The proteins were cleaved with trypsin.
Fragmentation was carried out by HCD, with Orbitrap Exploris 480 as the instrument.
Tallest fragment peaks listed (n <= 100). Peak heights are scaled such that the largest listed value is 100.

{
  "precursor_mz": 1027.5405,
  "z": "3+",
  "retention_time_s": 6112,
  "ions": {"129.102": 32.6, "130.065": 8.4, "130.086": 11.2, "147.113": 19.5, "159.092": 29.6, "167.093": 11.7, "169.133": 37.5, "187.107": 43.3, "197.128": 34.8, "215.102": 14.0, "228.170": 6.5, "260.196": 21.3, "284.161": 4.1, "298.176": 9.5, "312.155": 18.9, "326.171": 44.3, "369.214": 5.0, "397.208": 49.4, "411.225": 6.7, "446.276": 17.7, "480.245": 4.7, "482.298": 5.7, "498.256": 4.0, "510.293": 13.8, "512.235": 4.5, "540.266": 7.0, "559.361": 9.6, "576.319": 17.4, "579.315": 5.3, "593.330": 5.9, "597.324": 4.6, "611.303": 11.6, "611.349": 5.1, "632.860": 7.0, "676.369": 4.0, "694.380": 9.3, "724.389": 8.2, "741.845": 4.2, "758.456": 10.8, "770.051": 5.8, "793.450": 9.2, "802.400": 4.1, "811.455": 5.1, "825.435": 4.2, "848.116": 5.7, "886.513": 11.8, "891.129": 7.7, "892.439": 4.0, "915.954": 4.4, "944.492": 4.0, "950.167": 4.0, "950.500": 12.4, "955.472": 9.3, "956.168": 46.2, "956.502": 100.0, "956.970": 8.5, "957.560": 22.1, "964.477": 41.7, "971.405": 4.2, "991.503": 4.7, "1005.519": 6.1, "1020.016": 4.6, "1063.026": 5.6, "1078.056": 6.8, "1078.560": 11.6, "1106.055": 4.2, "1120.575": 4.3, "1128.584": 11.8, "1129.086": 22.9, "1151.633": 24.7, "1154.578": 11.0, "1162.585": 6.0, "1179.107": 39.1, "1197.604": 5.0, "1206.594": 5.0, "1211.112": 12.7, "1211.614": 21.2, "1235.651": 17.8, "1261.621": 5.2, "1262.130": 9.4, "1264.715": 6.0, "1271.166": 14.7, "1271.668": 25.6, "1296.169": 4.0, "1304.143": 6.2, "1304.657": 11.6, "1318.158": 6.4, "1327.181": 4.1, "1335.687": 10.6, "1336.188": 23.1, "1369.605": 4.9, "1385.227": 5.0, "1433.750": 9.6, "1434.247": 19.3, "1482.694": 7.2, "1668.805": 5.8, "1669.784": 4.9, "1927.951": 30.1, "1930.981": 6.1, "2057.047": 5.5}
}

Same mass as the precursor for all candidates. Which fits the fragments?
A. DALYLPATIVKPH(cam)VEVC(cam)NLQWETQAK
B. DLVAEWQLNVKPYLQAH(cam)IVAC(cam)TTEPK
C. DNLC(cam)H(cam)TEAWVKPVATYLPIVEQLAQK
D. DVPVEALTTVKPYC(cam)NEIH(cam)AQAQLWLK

Choose D, DVPVEALTTVKPYC(cam)NEIH(cam)AQAQLWLK. Matched b and y ions stand at 1 for A, 3 for B, 1 for C and 31 for D.

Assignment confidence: 90%
Annotated peaks: y1-H2O (129.102), y1-NH3 (130.086), y1 (147.113), imm W (159.092), int. VP-CO (169.133), a2 (187.107), int. VP (197.128), b2 (215.102), int. VK (228.170), y2 (260.196), a3 (284.161), b3 (312.155), int. PVE (326.171), int. PVEA (397.208), b4 (411.225), y3 (446.276), int. PVEAL (510.293), b5 (540.266), y4 (559.361), y9 2+ (576.319), b6 (611.303), y10 2+ (632.860), b7 (724.389), y6 (758.456), b8 (825.435), y7 (886.513), y14 2+ (915.954), y15-H2O 2+ (955.472), y24 3+ (956.168), y24 3+ 13C (956.502), b17-NH3 2+ (956.970), y8 (957.560), y15 2+ (964.477), y16-NH3 2+ (1020.016), y17 2+ (1078.056), y17 2+ 13C (1078.560), y18 2+ (1128.584), y18 2+ 13C (1129.086), y9 (1151.633), y19 2+ (1179.107), y20 2+ (1235.651), b22 2+ (1261.621), b22 2+ 13C (1262.130), y10 (1264.715), y21 2+ (1271.166), y21 2+ 13C (1271.668), b23 2+ (1318.158), y22-NH3 2+ (1327.181), y22 2+ (1335.687), y22 2+ 13C (1336.188), y23 2+ (1385.227), y24 2+ (1433.750), y24 2+ 13C (1434.247), y15 (1927.951)